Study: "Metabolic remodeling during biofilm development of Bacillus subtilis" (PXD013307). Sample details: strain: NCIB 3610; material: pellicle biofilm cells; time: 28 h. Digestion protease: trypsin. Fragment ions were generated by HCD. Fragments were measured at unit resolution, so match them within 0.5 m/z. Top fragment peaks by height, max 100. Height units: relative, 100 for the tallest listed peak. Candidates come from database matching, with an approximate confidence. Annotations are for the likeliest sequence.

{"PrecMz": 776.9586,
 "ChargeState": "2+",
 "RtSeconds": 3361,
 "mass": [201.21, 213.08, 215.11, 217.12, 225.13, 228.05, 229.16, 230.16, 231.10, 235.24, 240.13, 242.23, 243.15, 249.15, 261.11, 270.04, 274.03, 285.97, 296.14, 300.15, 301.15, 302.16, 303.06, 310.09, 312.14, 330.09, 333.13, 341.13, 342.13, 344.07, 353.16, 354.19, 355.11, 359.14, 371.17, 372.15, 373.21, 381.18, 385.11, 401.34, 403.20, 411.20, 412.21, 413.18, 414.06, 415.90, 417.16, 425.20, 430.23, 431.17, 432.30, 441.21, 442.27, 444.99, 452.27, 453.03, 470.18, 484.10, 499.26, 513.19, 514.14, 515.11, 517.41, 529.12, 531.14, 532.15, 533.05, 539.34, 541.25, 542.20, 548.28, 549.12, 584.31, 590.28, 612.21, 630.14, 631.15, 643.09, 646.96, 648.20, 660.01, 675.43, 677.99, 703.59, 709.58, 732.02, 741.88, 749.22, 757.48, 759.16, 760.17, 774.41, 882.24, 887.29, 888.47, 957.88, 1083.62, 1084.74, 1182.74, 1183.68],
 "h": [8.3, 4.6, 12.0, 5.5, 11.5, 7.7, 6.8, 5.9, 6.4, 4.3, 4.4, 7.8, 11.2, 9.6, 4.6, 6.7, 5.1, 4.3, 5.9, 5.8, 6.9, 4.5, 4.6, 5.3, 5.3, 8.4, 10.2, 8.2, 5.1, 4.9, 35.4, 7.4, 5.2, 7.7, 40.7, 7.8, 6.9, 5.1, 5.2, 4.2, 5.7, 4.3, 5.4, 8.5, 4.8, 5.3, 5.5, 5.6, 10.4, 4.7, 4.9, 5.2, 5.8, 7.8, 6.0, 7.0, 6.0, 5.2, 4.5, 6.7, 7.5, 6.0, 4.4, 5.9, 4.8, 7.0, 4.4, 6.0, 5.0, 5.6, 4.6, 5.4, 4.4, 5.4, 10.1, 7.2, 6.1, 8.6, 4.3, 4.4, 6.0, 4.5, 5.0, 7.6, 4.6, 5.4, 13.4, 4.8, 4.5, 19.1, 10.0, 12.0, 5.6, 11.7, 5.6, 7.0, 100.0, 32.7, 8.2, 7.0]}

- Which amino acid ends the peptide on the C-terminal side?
  R, arginine.

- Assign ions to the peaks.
  y5 = 590.28 | y7 +AL = 774.41 | y10 +PVI = 1083.62 | y11 +V = 1182.74 | b2 +EL = 243.15 | b3 +Q = 371.17 | b4 +V = 470.18 | b2-H2O = 225.13 | b3-H2O = 353.16 | b4-H2O = 452.27 | a2 = 215.11 | a4 = 442.27 | a5 = 539.34 | b3 13C = 372.15 | y10 13C = 1084.74 | y11 13C = 1183.68

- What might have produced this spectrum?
  ELQVPVIALSQLSR
How sure: secure, 99%

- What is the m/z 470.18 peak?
  Ion b4 is the peak at m/z 470.18: the first 4 residues (ELQV), charge 1+.

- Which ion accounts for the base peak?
  Identity of m/z 1083.62: y10 - the last 10 residues (PVIALSQLSR), charge 1+.

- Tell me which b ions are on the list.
  b2, b3 and b4.